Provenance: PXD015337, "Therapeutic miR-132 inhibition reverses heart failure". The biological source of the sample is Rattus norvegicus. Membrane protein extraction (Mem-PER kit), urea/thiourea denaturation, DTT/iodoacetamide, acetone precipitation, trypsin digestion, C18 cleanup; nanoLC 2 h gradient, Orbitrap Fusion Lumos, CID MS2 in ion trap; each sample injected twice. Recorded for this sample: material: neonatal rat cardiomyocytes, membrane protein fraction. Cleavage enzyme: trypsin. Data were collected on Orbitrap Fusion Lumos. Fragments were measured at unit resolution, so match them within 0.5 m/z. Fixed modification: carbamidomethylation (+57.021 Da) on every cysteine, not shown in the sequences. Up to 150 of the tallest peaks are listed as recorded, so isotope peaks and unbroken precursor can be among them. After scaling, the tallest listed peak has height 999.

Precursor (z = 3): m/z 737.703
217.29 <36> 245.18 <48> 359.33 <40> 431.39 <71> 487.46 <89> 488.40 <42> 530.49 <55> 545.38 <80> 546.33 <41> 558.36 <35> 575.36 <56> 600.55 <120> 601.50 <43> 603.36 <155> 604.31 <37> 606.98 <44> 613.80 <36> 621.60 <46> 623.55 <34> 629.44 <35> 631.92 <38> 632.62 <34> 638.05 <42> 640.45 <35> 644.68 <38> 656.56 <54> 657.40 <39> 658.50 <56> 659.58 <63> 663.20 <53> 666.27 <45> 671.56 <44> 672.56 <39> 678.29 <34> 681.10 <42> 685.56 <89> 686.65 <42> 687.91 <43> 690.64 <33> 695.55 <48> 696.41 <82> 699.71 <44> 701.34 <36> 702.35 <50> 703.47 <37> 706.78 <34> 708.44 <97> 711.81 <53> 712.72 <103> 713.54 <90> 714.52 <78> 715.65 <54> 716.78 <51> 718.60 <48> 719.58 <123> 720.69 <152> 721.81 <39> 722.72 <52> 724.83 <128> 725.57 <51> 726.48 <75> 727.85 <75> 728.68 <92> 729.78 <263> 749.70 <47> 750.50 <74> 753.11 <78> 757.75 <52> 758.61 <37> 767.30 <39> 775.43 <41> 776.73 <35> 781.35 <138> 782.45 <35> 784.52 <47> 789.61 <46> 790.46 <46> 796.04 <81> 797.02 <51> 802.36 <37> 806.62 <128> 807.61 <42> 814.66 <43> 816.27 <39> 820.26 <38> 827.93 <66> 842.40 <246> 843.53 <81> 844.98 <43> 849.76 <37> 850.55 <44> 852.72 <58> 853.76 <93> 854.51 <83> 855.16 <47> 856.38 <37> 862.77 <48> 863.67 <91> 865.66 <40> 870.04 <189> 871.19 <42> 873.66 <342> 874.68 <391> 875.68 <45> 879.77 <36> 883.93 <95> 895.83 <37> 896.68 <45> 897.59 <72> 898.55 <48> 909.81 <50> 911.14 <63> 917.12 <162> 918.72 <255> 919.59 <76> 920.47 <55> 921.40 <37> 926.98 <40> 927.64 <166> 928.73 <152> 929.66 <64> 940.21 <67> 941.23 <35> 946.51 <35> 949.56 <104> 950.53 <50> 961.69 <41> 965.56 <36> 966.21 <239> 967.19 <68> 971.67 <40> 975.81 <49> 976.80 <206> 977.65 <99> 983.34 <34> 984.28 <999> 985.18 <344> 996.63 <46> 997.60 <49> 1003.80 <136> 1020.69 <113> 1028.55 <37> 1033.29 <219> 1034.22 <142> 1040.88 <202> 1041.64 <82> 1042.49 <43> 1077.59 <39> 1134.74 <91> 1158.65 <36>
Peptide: MLMEEDAEKYEELLQVIK, 0.99
Modified residues: none
Calculated mass: 2210.0851 Da
Share of listed intensity explained: 27%
Backbone bonds with an ion: 13 of 17
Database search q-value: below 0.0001
Residues whose order the peaks leave open: E4-A7, E12-L13
Assignments:
m/z 984.28: y16++
m/z 918.72: y15++
m/z 842.40: y7
m/z 1033.29: b17++
m/z 976.80: b16++
m/z 1040.88: y17++
m/z 806.62: b13++
m/z 600.55: y5
m/z 949.56: b8
m/z 853.76: y14++ or b14-H2O++
m/z 1134.74: y9
m/z 487.46: y4
m/z 685.56: b11++
m/z 696.41: y11++ or y6-NH3
m/z 843.53: y7 isotope
m/z 950.53: b8 isotope
m/z 245.18: b2
m/z 601.50: y5 isotope
m/z 359.33: y3
m/z 971.67: y8
m/z 820.26: b7